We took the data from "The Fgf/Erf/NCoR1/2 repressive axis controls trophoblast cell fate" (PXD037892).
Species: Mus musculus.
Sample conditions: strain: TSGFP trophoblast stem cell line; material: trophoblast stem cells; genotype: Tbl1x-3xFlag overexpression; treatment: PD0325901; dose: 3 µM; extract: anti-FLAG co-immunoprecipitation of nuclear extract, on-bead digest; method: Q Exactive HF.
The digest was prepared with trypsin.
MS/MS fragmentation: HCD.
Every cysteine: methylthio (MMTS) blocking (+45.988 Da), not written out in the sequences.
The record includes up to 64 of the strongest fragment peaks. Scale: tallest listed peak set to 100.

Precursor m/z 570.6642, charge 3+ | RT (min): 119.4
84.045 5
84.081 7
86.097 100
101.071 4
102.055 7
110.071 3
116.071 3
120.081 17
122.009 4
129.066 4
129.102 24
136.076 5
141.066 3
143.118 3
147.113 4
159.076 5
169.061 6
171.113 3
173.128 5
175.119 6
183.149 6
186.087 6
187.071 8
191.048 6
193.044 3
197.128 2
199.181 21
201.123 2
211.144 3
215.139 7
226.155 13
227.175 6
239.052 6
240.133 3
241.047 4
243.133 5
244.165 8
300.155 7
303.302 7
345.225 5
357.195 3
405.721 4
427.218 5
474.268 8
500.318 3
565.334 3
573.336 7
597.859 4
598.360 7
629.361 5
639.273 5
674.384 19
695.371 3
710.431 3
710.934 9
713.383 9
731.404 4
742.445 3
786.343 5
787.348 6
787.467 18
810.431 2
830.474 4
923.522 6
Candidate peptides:
#1 ASKPTLDPIITVEGLR (confidence 99%)
Modified residues: none; Elemental formula: C76H132N20O24; Monoisotopic mass: 1708.9723 Da; Intensity explained: 66%; Bonds covered: 10 of 15; Source protein: Cysteine-rich protein 2-binding protein (Kat14, Q8CID0); Protein positions: 228-243; Species: Mus musculus
Peak assignments: 86.097 is imm L/I | 199.181 is internal-II-CO | 674.384 is y6 | 787.467 is y7 | 226.155 is internal-KP | 713.383 is b7 | 187.071 is internal-EG | 474.268 is y4 | 215.139 is internal-TL | 102.055 is imm E | 573.336 is y5 | 84.081 is imm K-NH3 | 598.360 is b6 | 300.155 is internal-EGL | 183.149 is internal-PI-CO | 227.175 is internal-II | 175.119 is y1 | 923.522 is b9 | 169.061 is internal-EG-H2O | 159.076 is b2 | 345.225 is y3 | 173.128 is internal-TV-CO | 84.045 is imm E-H2O | 427.218 is internal-PTLD | 405.721 is b8++ | 695.371 is b7-H2O | 171.113 is internal-GL | 211.144 is internal-PI | 141.066 is b2-H2O | 143.118 is internal-GL-CO | 357.195 is b7++ | 810.431 is b8 | 197.128 is internal-TL-H2O | 201.123 is internal-TV